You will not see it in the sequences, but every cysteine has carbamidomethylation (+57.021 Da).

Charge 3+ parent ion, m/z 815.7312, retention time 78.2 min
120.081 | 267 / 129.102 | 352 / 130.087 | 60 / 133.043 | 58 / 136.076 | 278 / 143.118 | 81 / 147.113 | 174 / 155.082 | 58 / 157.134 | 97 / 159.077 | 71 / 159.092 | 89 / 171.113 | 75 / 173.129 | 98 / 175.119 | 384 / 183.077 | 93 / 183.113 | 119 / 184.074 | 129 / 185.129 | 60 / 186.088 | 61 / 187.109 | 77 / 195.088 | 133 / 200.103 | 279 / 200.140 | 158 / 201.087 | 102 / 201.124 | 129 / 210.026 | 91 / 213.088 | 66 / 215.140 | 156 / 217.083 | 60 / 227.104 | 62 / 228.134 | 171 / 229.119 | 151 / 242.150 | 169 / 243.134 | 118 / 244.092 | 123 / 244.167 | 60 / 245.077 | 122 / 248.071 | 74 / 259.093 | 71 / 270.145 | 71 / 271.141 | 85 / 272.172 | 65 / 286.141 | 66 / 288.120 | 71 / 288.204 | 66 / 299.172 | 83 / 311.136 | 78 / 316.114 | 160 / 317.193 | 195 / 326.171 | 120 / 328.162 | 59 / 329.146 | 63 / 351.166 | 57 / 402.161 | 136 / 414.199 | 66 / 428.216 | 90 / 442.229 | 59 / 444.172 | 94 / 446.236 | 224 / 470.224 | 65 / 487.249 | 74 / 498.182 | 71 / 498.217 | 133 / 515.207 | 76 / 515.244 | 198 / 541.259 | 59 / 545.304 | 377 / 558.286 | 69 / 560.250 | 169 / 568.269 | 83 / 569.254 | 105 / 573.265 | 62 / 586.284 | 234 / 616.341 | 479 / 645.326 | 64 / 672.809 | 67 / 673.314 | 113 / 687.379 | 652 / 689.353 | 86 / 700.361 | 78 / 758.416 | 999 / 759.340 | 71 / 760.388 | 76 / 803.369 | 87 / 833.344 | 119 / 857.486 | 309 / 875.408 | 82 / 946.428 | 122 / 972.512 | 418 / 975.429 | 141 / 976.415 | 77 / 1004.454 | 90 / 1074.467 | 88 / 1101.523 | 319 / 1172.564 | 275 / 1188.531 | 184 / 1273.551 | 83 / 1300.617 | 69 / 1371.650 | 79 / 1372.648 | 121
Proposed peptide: TGENLASCLQAQAEDVAAAVEAAR
ID confidence: high, 99%
Monoisotopic mass: 2444.1602 Da
Explained intensity: 62%
Bonds covered: 18 of 23
Organism: Homo sapiens
Order not fixed by the main ion series: Q10-E14
Peak assignments:
ion	m/z
Imm-C(cam)	133.043
internal-VA-CO	143.118
internal-LA-CO	157.134
b2	159.077
internal-VA	171.113
y1	175.119
internal-AE-H2O	183.077
internal-LA	185.129
internal-QA	200.103
internal-NL-CO	200.140
internal-AE	201.087
internal-VE-CO	201.124
internal-ED-CO	217.083
internal-NL	228.134
internal-VE	229.119
internal-LQ	242.150
internal-EN	244.092
internal-ED	245.077
internal-SC	248.071
internal-AQA	271.141
internal-DVA	286.141
b3	288.120
internal-NLA	299.172
internal-QAE-H2O	311.136
internal-AED	316.114
y3	317.193
internal-QAQ	328.162
internal-QAE	329.146
b4	402.161
internal-GENL	414.199
internal-ENLA	428.216
internal-QAED	444.172
y4	446.236
a5	487.249
b5-NH3	498.217
b5	515.244
y5	545.304
a6	558.286
b6-H2O	568.269
b6-NH3	569.254
b6	586.284
y6	616.341
b7	673.314
y7	687.379
y8	758.416
b8	833.344
y9	857.486
b9	946.428
y10	972.512
y23²⁺	1172.564

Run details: Sample species: Homo sapiens. Recorded for this sample: clinical group: histologically normal; time: fetal; material: liver; extract: basic reversed-phase peptide fractionation; method: basic reversed-phase fractionation, LTQ Orbitrap Elite; fraction: 14. Fragmentation: HCD.